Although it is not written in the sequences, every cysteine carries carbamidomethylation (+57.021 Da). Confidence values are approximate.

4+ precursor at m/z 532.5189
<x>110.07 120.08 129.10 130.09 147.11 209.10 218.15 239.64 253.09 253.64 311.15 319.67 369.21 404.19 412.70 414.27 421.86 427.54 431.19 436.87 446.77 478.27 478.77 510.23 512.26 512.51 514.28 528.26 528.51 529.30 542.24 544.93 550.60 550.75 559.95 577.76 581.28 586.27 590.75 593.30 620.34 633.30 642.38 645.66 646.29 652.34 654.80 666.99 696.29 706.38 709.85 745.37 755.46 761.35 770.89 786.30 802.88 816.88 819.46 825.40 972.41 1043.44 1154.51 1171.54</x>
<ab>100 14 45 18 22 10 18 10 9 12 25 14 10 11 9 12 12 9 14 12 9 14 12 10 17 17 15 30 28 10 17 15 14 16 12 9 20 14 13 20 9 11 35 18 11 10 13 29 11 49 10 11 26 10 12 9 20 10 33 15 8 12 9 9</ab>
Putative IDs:
* KTGVHDADFEAHIIDM(+15.99)LAK, probability 99%
PTMs: oxidation on M16
Theoretical neutral mass: 2126.0466 Da
Bonds covered: 15 of 18
Protein match: CMP-N-acetylneuraminate-beta-galactosamide-alpha-2,3-sialyltransferase 2 (ST3GAL2, Q16842)
Residues: 322-340
Protein's organism: Homo sapiens
Stretches of unproven order: G3-V4, F9-E10, M16-L17
Peak assignments:
* 110.07 = imm. H
* 120.08 = imm. F
* 129.10 = y1-H2O
* 130.09 = y1-NH3
* 147.11 = y1
* 209.10 = int(AH)
* 218.15 = y2
* 239.64 = y4++
* 253.09 = int(HD)
* 253.64 = b5-NH3++
* 311.15 = b6-NH3++
* 319.67 = b6++
* 369.21 = b4-NH3
* 404.19 = b8-NH3++
* 412.70 = b8++
* 414.27 = y4-CH4SO
* 436.87 = b12+++
* 446.77 = y8-CH4SO++
* 478.27 = y4
* 478.77 = y8++
* 512.26 = b14+++
* 514.28 = y9++
* 528.26 = p-NH3++++
* 528.51 = p-NH3++++ M+1
* 529.30 = y5-CH4SO
* 542.24 = b10-NH3++
* 550.60 = b15+++
* 550.75 = b10++
* 577.76 = b11-NH3++
* 581.28 = y15+++
* 586.27 = b11++
* 593.30 = y5
* 620.34 = y11-CH4SO++
* 633.30 = y17+++
* 642.38 = y6-CH4SO
* 646.29 = b12-NH3++
* 652.34 = y11++
* 654.80 = b12++
* 666.99 = y18+++
* 706.38 = y6
* 709.85 = y12++
* 745.37 = y13++
* 755.46 = y7-CH4SO
* 770.89 = y14-CH4SO++
* 802.88 = y14++
* 816.88 = b15-NH3++
* 819.46 = y7
* 825.40 = b15++
* 1154.51 = b11-NH3
* 1171.54 = b11

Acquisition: The sample was sourced from Homo sapiens. Digest: trypsin. The fragmentation method was HCD.